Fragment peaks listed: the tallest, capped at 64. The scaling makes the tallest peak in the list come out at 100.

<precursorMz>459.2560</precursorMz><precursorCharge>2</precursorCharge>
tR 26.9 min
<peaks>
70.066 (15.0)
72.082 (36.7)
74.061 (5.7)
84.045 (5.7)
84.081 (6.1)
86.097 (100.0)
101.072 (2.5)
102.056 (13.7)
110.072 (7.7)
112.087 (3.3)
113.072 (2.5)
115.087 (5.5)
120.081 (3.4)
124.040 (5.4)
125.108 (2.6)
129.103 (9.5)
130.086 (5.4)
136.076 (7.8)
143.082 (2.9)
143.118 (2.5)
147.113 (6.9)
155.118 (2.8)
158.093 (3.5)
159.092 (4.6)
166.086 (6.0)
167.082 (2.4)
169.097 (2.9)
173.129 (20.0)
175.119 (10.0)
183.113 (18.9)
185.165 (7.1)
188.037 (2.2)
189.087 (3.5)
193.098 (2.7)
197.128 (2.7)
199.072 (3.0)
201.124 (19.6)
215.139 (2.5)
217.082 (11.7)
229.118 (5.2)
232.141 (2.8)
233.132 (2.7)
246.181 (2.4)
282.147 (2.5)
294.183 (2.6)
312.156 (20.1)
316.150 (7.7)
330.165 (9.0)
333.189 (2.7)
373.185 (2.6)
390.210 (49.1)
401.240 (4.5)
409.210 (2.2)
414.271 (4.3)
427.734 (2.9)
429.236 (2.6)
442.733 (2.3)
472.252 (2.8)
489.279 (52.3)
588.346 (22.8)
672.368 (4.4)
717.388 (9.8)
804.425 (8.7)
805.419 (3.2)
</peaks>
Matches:
* LSEVVGTGR (0.99)
Calculated monoisotopic mass: 916.4978 Da
Error: -0.4 ppm
Matched intensity: 75%
Source protein: Dihydrolipoamide acetyltransferase component of pyruvate dehydrogenase complex (dbt, A0A8C4DXP5)
Species: Dicentrarchus labrax
Measured neutral mass: 916.497 Da
Explained peaks: {"y1": 175.119, "y2": 232.141, "y3": 333.189, "y4": 390.210, "y5": 489.279, "y6": 588.346, "y7": 717.388, "y8": 804.425, "b2": 201.124, "b3": 330.165, "b4": 429.236, "y1-17": 158.093, "y4-17": 373.185, "y5-17": 472.252, "b2-18": 183.113, "b3-18": 312.156, "a2": 173.129, "a4": 401.240, "SE-28 internal": 189.087, "SE-18 internal": 199.072, "SE internal": 217.082, "EV internal": 229.118, "SEV internal": 316.150, "V immonium": 72.082, "T immonium": 74.061, "E-18 immonium": 84.045, "L/I immonium": 86.097, "E immonium": 102.056, "R-17 immonium": 112.087}

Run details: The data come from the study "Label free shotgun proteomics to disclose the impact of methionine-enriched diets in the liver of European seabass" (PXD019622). The sample analysed here came from Dicentrarchus labrax. The digest was prepared with trypsin. Spectrometer: Q Exactive.